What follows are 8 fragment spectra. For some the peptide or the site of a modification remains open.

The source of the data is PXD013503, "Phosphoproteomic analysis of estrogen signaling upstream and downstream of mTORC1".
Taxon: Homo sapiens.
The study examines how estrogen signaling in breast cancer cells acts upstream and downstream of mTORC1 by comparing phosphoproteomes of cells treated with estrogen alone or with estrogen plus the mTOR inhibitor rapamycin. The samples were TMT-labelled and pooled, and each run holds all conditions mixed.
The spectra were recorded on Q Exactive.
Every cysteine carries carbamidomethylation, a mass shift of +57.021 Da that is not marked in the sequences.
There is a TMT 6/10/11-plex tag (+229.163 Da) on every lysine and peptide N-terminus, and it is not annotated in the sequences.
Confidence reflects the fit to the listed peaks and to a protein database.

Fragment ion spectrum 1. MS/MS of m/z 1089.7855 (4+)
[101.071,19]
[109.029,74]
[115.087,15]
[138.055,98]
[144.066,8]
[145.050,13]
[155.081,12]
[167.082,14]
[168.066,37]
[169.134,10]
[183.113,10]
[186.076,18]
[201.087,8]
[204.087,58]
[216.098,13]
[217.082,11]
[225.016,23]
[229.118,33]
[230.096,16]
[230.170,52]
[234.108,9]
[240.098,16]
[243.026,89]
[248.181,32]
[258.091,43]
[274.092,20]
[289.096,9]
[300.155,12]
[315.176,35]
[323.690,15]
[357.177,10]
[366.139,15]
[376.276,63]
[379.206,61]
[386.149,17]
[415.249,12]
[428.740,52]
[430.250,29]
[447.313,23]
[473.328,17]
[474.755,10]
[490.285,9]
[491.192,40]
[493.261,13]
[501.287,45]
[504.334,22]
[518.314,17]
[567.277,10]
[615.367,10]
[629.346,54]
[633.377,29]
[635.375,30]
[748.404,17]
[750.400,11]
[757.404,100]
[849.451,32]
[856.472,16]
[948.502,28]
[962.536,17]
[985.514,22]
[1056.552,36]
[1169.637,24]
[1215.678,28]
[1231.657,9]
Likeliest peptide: no peptide assigned
Precursor neutral mass: 4355.113 Da

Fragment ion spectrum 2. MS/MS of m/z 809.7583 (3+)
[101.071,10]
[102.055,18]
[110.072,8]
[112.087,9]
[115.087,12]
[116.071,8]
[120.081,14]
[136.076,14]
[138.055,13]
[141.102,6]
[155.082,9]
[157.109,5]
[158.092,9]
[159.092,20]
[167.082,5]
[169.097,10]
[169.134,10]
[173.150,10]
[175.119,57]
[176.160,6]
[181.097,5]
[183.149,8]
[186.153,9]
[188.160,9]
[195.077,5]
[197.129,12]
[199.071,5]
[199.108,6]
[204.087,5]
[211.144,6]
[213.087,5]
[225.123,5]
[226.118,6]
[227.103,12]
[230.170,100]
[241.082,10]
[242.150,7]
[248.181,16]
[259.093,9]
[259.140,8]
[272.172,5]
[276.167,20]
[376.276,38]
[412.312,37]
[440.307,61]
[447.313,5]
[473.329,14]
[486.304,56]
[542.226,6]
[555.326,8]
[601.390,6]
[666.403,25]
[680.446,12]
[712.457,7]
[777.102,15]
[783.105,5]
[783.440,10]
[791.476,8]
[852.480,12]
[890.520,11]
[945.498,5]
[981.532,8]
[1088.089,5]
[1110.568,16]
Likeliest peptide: PLPEWEELQAPVRS[+79.9663]PITR (prob. 99%)
Elemental formula: C104[13C]4H173N27[15N]O33P
Error: -1.3 ppm
Taxon: Homo sapiens
Precursor neutral mass: 2426.253 Da
Ion assignments: 230.170 = cleaved tag, 440.307 = b2, 175.119 = y1, 486.304 = y4, 412.312 = a2, 666.403 = b4, 276.167 = y2, 159.092 = imm. W, 102.055 = imm. E, 1110.568 = b7, 777.102 = parent-H3PO4+++, 852.480 = b5, 101.071 = imm. Q, 112.087 = imm. R-NH3, 158.092 = y1-NH3, 555.326 = y5-H3PO4, 259.140 = y2-NH3, 981.532 = b6, 542.226 = int(PEWE), 945.498 = y16-H3PO4++, 157.109 = y1-H2O

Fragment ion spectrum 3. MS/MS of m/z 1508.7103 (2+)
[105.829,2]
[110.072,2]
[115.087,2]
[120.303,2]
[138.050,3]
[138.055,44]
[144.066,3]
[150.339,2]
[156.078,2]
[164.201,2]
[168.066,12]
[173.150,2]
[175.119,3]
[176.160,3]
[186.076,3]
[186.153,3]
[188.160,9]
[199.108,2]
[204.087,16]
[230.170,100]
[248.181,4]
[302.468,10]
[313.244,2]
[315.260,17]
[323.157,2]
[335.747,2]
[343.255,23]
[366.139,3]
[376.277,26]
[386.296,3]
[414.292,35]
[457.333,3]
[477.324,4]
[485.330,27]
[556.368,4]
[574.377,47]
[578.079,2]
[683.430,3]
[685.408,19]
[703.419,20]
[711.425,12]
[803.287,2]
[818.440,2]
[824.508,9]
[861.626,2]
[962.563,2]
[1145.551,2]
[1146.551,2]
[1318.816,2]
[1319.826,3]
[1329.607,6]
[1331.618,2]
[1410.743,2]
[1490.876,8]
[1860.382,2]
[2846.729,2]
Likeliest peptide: unidentified
Precursor neutral mass: 3015.406 Da

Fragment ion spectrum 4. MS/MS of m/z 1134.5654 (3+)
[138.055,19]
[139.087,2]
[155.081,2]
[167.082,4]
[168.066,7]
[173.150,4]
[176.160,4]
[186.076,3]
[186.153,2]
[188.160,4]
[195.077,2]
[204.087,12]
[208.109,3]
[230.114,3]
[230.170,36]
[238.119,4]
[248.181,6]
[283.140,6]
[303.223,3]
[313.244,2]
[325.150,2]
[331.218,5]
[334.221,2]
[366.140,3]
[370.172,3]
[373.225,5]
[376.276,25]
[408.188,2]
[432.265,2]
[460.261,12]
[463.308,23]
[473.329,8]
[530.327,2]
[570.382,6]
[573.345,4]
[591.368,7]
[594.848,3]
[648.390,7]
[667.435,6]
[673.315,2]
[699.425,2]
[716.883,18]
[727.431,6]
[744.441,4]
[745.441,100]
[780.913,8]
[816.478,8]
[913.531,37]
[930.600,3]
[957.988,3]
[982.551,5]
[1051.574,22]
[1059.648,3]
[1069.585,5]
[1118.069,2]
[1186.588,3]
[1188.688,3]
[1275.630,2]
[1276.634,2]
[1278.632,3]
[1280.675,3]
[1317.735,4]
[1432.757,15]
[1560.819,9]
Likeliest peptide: no confident match
Precursor neutral mass: 3400.674 Da

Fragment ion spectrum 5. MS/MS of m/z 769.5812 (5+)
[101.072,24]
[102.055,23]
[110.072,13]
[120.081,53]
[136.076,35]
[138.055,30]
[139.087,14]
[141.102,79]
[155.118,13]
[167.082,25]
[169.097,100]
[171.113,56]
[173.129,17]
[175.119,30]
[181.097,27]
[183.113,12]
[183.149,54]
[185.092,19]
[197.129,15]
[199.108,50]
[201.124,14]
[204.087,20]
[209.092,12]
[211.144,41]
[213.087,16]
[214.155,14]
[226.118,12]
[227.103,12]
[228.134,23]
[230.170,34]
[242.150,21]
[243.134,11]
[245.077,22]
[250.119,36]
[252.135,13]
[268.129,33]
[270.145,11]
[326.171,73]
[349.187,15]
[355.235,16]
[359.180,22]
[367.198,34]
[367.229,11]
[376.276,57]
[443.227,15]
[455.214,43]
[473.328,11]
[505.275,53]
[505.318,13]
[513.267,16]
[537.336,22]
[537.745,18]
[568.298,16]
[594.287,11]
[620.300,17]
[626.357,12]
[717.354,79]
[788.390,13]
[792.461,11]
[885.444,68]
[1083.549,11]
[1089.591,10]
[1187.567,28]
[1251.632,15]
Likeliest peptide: unknown
Precursor neutral mass: 3842.870 Da

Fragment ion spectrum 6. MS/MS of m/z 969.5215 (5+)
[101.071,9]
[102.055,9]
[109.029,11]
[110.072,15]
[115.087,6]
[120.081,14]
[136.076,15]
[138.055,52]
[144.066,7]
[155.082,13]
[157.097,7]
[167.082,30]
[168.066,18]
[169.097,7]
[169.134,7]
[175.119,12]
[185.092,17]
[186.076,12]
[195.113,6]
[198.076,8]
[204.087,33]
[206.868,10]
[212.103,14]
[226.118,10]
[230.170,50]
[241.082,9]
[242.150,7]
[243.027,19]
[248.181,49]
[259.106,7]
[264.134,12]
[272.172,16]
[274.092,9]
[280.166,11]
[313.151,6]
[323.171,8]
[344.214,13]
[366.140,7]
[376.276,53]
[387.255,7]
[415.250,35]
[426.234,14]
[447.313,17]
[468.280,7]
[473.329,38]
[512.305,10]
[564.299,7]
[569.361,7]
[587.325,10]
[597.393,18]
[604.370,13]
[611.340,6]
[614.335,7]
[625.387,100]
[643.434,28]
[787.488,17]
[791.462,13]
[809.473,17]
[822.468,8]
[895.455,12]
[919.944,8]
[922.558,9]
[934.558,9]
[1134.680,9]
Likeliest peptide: none found
Precursor neutral mass: 4842.571 Da

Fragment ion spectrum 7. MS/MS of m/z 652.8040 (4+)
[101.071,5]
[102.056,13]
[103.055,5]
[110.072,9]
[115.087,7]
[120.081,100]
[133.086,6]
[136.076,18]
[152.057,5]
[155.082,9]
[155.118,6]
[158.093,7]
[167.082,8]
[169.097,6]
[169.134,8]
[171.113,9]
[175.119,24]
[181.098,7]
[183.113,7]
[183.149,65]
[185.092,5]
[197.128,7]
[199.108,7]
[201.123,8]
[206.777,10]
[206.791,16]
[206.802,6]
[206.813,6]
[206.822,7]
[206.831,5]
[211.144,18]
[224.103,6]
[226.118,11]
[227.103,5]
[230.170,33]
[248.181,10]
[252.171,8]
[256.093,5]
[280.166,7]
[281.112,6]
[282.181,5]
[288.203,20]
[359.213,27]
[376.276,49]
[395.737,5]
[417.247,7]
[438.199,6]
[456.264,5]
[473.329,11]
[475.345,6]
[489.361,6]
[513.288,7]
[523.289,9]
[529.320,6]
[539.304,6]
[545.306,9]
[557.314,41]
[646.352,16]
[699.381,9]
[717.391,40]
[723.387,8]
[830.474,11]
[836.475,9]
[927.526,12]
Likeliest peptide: EPTPS[+79.9663]IAS[+79.9663]DIS[+79.9663]LPIATQELR picked at isotope +1 (prob. 90%) or EPT[+79.9663]PSIAS[+79.9663]DIS[+79.9663]LPIATQELR picked at isotope +1 (prob. 5%)
The doubt is over which residue is modified.
Elemental formula: C101[13C]4H179N25[15N]O44P3
Taxon: Homo sapiens
Precursor neutral mass: 2607.187 Da (M+1 peak)
Ion assignments (top candidate): 557.314 = b3, 717.391 = y6, 230.170 = cleaved tag, 359.213 = b1, 175.119 = y1, 288.203 = y2, 646.352 = y5, 102.056 = imm. E, 927.526 = y8, 830.474 = y7, 545.306 = y4, 836.475 = b6-H3PO4, 699.381 = y6-H2O, 723.387 = b5-H3PO4, 417.247 = y3, 158.093 = y1-NH3, 529.320 = a3, 539.304 = b3-H2O, 456.264 = b2, 282.181 = int(PIA), 101.071 = imm. Q

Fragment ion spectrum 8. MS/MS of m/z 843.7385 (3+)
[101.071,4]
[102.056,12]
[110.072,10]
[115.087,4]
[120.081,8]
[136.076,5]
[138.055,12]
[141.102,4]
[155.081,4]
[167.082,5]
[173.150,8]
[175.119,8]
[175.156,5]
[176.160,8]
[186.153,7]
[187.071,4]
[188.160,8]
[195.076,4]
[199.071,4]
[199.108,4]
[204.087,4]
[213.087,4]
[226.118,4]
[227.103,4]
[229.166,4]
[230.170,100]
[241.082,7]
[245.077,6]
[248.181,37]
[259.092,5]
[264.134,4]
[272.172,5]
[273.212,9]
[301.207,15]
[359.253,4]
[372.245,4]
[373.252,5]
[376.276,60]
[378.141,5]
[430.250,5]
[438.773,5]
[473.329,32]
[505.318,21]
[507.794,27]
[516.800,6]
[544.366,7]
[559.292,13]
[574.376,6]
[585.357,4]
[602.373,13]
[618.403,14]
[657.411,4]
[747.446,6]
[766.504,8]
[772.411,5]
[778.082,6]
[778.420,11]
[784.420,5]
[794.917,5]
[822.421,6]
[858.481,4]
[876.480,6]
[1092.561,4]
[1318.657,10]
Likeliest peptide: unknown
Precursor neutral mass: 2528.194 Da